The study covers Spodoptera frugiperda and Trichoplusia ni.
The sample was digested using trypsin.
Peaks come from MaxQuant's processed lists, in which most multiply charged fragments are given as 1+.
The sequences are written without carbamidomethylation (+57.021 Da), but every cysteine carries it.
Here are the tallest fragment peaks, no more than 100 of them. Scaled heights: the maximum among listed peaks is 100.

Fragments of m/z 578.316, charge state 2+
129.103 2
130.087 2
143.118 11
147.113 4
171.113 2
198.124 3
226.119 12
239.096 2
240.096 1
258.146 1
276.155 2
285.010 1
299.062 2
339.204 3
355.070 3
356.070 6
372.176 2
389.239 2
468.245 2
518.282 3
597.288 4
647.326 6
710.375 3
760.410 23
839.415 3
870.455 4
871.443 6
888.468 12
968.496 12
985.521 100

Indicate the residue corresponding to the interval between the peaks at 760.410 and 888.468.
Gap 128.058: glutamine (Q), residue mass 128.059.

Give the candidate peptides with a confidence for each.
- GIPQLEELEK [firm]

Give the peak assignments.
985.521 → y8
760.410 → y6
888.468 → y7
968.496 → y8-NH3
226.119 → internal PQ
143.118 → a2
647.326 → y5
871.443 → y7-NH3
597.288 → internal PQLEE
147.113 → y1
870.455 → y7-H2O
710.375 → internal PQLEEL
518.282 → y4
198.124 → internal PQ-CO
339.204 → internal IPQ
468.245 → internal PQLE
171.113 → b2
276.155 → y2
389.239 → y3
129.103 → y1-H2O
372.176 → internal LEE
130.087 → y1-NH3
258.146 → y2-H2O

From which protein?
NADH dehydrogenase [ubiquinone] 1 beta subcomplex subunit 3 (LOC118277365, A0A9R0DG13, Spodoptera frugiperda), residues 22 to 31; it is shared, with other genes numbering 2.

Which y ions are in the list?
y1, y2, y3, y4, y5, y6, y7 and y8.

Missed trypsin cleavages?
There are none.

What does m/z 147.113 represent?
The m/z 147.113 peak is y1, meaning the last residue (K), charge 1+.